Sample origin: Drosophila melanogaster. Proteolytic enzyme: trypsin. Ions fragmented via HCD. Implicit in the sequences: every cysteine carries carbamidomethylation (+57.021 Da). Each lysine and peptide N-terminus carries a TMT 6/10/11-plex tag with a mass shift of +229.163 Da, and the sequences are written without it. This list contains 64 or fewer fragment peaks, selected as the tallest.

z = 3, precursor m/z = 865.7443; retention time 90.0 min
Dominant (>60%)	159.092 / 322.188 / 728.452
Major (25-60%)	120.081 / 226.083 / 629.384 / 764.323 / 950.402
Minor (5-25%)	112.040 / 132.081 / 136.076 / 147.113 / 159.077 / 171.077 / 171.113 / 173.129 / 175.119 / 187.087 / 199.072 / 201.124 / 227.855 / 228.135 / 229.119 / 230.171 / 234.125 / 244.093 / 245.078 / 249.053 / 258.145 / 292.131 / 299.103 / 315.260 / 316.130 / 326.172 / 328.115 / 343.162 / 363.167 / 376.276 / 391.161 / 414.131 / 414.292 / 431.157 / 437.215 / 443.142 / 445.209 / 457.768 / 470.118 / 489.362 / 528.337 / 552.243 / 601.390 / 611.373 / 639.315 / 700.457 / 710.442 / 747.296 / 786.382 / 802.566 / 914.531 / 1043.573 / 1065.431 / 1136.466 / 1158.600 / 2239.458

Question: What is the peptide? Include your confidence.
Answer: IAGGTVWEDTSLADWPDDDFR
Chance of being right: 99%

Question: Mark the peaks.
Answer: Imm-F = 120.081, int(GT) = 159.077, Imm-W = 159.092, int(TV-CO) = 173.129, y1+ = 175.119, int(TV) = 201.124, cleaved tag = 230.171, int(ED) = 245.078, int(GTV) = 258.145, a1+ = 315.260, int(WE) = 316.130, y2+ = 322.188, int(PDD) = 328.115, b2+ = 414.292, int(WED) = 431.157, y3+ = 437.215, int(PDDD) = 443.142, b4+ = 528.337, y4+ = 552.243, a5+ = 601.390, b5-H2O+ = 611.373, b5+ = 629.384, a6+ = 700.457, b6-H2O+ = 710.442, b6+ = 728.452, y6-NH3+ = 747.296, y6+ = 764.323, b7+ = 914.531, y7+ = 950.402, b8+ = 1043.573, y8+ = 1065.431, y9+ = 1136.466, b9+ = 1158.600

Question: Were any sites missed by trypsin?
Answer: None.

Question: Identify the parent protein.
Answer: RNA-binding protein 42 (Dmel\CG2931, Q9VND7), residues 179 to 199.

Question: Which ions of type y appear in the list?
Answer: y1, y2, y3, y4, y6, y7, y8 and y9.

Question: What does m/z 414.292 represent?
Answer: It is b2+ at m/z 414.292: the first 2 residues (IA), charge 1+.